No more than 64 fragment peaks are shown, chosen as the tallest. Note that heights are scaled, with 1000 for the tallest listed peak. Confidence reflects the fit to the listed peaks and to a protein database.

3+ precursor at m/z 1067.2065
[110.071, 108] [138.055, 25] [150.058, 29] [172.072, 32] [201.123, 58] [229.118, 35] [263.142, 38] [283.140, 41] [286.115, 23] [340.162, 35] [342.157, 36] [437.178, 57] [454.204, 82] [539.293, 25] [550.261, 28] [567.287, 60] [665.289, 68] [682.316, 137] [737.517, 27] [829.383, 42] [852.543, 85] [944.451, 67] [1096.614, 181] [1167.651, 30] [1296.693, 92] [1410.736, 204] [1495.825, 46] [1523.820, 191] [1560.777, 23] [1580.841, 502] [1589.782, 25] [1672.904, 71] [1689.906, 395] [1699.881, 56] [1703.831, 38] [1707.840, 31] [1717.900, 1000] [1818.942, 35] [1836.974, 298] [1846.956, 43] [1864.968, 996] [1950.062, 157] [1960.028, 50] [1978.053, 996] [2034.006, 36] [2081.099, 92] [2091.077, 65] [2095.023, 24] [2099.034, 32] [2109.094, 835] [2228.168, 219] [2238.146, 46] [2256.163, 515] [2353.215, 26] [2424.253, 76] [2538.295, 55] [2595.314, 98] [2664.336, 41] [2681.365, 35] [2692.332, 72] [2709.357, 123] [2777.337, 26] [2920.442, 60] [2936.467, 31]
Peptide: [+304.2071]-K[+304.2071]DEDAENLGHFIMFPANGNIDLM
Confidence: 99%
Calculated mass: 3198.5975 Da; Error: +0.1 ppm; Bond coverage: 20 of 22; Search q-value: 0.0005; From protein: Sodium/potassium-transporting ATPase subunit beta-2 (Atp1b2, P13638); Location: 204-226; Neutral mass: 3198.598 Da; Order not shown by the fragments: E3-D4, I20-D21
Labelled peaks: [(110.071, "immonium H"), (150.058, "y1"), (172.072, "NG internal"), (201.123, "ID-28 internal"), (229.118, "ID internal"), (263.142, "y2"), (283.140, "PAN internal"), (286.115, "NGN internal"), (340.162, "PANG internal"), (342.157, "GHF internal"), (454.204, "PANGN internal"), (567.287, "PANGNI internal"), (737.517, "b1"), (829.383, "y8-18"), (852.543, "b2"), (944.451, "y9"), (1096.614, "b4"), (1167.651, "b5"), (1296.693, "b6"), (1410.736, "b7"), (1495.825, "a8"), (1523.820, "b8"), (1580.841, "b9"), (1689.906, "a10"), (1699.881, "b10-18"), (1717.900, "b10"), (1836.974, "a11"), (1846.956, "b11-18"), (1864.968, "b11"), (1950.062, "a12"), (1960.028, "b12-18"), (1978.053, "b12"), (2081.099, "a13"), (2091.077, "b13-18"), (2109.094, "b13"), (2228.168, "a14"), (2238.146, "b14-18"), (2256.163, "b14"), (2353.215, "b15"), (2424.253, "b16"), (2538.295, "b17"), (2595.314, "b18"), (2681.365, "a19"), (2692.332, "b19-17"), (2709.357, "b19"), (2920.442, "b21-17")]

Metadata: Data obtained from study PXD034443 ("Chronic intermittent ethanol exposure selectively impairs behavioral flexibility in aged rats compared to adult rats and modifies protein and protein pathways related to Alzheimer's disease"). The material is from Rattus norvegicus. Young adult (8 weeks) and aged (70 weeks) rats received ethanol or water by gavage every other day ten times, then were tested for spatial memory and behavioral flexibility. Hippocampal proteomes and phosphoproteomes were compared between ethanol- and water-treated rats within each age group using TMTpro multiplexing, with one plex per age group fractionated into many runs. Experimental condition: material: hippocampus; time: aged (70 weeks old at start); tmt mix: ethanol gavage and water gavage rats; fraction: 1. Protein cleavage by trypsin. Instrument for these spectra: Q Exactive HF.